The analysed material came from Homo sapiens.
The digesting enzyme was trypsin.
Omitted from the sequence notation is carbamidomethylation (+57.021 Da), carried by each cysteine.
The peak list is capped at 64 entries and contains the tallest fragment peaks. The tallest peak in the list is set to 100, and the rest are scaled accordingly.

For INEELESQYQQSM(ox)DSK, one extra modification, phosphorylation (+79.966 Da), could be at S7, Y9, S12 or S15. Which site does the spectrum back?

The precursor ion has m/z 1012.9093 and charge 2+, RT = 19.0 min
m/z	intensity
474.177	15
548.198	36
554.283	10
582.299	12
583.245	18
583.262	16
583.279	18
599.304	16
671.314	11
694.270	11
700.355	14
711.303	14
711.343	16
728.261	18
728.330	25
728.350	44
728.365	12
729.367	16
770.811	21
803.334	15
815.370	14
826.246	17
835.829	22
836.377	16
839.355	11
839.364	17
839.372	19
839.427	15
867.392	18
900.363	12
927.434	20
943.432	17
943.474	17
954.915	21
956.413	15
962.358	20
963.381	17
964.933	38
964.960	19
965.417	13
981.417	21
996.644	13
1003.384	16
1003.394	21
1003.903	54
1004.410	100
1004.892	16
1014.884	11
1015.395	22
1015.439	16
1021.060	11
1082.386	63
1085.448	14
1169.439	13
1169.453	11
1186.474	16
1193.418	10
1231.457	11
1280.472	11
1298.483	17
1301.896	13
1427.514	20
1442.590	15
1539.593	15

b7 at 815.370, b8 at 943.432 and y8 at 1082.386 will fit Y9 but will not fit S7. Y9, not S12, is consistent with y5 at 583.245, b9 at 1186.474 and b11 at 1442.590. A fit to y5 at 583.245, b9 at 1186.474 and b11 at 1442.590 is obtained with Y9 and not with S15. The site of modification is Y9; the peptide is INEELESQY(ph)QQSM(ox)DSK.

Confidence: confident, 99%
Fragment ions: 583.245 is y5, 599.304 is b5, 694.270 is y6-NH3, 700.355 is a6, 711.303 is y6, 728.350 is b6, 815.370 is b7, 839.355 is y7, 943.432 is b8, 1003.903 is precursor-H2O++, 1004.410 is precursor-NH3++, 1082.386 is y8, 1169.439 is b9-NH3, 1186.474 is b9, 1193.418 is y9-NH3, 1280.472 is y10-NH3, 1442.590 is b11, 1539.593 is y12